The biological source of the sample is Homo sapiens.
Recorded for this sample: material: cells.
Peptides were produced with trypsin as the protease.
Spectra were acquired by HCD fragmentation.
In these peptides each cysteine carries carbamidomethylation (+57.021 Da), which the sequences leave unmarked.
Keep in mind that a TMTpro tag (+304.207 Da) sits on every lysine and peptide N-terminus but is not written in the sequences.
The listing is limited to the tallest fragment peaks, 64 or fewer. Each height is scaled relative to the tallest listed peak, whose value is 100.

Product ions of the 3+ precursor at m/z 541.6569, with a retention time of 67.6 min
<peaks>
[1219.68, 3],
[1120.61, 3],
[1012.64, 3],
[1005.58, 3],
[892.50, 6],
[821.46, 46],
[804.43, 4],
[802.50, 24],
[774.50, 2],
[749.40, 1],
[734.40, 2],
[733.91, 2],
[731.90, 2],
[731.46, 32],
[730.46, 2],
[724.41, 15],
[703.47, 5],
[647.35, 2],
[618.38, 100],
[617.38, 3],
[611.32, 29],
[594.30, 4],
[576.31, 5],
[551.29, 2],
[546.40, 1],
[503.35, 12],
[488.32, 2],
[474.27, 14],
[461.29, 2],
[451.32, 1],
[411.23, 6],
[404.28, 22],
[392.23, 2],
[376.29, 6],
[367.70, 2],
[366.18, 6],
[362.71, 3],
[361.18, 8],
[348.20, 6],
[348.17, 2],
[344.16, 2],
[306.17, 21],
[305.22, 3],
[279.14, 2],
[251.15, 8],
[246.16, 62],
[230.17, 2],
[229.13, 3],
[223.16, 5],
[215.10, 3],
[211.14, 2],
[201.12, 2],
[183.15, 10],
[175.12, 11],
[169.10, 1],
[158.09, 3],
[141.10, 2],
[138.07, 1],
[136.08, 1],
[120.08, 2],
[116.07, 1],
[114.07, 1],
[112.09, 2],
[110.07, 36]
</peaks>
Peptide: VVDLAPLHLDAR
Estimated probability: 0.99
Mods: only the fixed ones
Formula: C67[13C]7H124N18[15N]2O20
Calculated monoisotopic mass: 1621.9476 Da
Mass error: +0.8 ppm
Share of listed intensity explained: 94%
Cleavages seen: 11 of 11
Taxon: Homo sapiens
Order not shown by the fragments: none
Fragment ions:
175.12,y1
246.16,y2
361.18,y3
474.27,y4
611.32,y5
306.17,y5++
724.41,y6
362.71,y6++
821.46,y7
411.23,y7++
892.50,y8
1005.58,y9
1120.61,y10
1219.68,y11
404.28,b1
503.35,b2
618.38,b3
731.46,b4
802.50,b5
1012.64,b7
158.09,y1-NH3
229.13,y2-NH3
344.16,y3-NH3
594.30,y5-NH3
804.43,y7-NH3
376.29,a1
703.47,a4
774.50,a5
141.10,int(AP-CO)
169.10,int(AP)
183.15,int(PL-CO)
211.14,int(PL)
215.10,int(VD)
223.16,int(LH-CO)
251.15,int(LH)
348.20,int(PLH)
366.18,int(HLD)
461.29,int(PLHL)
576.31,int(PLHLD)
647.35,int(PLHLDA)
110.07,H immonium
112.09,R-NH3 immonium
305.22,tag ion